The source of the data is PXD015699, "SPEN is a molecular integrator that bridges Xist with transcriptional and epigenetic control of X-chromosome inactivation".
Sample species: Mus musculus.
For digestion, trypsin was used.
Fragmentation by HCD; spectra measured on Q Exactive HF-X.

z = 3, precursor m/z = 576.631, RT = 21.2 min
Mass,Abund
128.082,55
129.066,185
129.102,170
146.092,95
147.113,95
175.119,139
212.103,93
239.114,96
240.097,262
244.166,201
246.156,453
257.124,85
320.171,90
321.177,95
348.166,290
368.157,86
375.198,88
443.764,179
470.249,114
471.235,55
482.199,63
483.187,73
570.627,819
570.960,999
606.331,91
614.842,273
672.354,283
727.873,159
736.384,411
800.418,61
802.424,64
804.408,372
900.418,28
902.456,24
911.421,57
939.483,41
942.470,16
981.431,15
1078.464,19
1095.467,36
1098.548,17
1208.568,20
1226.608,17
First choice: QQQDQVDRNIKEAR
Confidence: high
Could also be: none
Modifications: none; Share of listed intensity explained: 68%; Bond coverage: 8 of 13; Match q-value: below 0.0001; Protein: Non-POU domain-containing octamer-binding protein (Nono, Q99K48); Protein's organism: Mus musculus; Neutral mass: 1726.871 Da; Residues the ladder does not order: Q5-D7, R8-K11
Peak annotations:
precursor-NH3+++: 570.960
precursor-H2O+++: 570.627
y2: 246.156
y12++: 736.384
y11++: 672.354
y10++: 614.842
b2-NH3: 240.097
y7++: 443.764
y12-NH3++: 727.873
y1: 175.119
b2-H2O: 239.114
y10-NH3++: 606.331
y3: 375.198
b3-NH3: 368.157
b2: 257.124
b4-NH3: 483.187
b4-H2O: 482.199
y13++: 800.418
b10-NH3: 1208.568
b8-NH3: 981.431